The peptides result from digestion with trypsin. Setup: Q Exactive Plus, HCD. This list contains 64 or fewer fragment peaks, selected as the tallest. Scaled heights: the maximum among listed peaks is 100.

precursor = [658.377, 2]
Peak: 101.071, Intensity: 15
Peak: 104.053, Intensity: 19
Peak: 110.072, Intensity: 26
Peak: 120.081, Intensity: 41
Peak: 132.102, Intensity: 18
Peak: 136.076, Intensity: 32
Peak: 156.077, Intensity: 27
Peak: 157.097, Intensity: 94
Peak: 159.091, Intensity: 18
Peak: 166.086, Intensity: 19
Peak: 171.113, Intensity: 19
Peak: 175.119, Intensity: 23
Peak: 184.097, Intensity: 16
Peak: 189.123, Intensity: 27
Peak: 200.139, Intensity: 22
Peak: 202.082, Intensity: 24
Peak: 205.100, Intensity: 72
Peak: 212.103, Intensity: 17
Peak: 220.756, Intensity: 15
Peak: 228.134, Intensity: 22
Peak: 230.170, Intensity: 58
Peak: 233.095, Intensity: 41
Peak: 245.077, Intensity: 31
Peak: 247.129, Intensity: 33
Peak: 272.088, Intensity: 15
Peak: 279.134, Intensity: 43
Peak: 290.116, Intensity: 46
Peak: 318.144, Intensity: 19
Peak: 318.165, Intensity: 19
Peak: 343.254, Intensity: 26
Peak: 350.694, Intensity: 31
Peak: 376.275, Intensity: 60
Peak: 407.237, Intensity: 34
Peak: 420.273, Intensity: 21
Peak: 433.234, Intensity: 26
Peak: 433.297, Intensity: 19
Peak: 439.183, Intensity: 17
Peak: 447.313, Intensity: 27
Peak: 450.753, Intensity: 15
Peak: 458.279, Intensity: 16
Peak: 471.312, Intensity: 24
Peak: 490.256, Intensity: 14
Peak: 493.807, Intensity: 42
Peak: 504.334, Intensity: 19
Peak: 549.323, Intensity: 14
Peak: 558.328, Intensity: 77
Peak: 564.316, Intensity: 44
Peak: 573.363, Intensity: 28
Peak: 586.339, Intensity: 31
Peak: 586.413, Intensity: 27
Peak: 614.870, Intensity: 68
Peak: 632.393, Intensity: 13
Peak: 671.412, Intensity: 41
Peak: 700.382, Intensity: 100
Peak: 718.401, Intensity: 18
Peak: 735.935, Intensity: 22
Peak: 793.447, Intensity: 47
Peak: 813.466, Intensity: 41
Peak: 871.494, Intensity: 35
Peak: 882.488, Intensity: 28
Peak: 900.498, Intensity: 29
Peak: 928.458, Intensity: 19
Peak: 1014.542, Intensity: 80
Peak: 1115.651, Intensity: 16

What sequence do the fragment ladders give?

The precursor is at m/z 658.377, its charge is 2+, and its neutral mass is 1314.739 Da.

b ions read from the N-terminal end; the starting point is a proton (1.007):
b1 343.254: +342.247 = L/I with the terminal +229.16
b2 471.312: +128.058 = Q
b3 586.339: +115.027 = D
b4 700.382: +114.043 = N
b5 813.466: +113.084 = L/I
b6 900.498: +87.032 = S
b7 1014.542: +114.044 = N
The last b ion falls 283.19 short of MH+ minus water, which corresponds to residues left unassigned

From these steps alone: [+229.1629]-LQDNLSN<gap 283.19>. Any L could be I.

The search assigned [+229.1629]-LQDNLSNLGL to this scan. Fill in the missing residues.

283.19: LGL, 283.190 by calculation
Peptide mass: 1314.735 Da (calculated).

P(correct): 99%
Peaks accounted for:
* 132.10 = y1
* 189.12 = y2
* 343.25 = b1
* 471.31 = b2
* 586.34 = b3
* 700.38 = b4
* 813.47 = b5
* 900.50 = b6
* 1014.54 = b7
* 171.11 = y2-H2O
* 882.49 = b6-H2O
* 101.07 = imm Q
* 230.17 = cleaved tag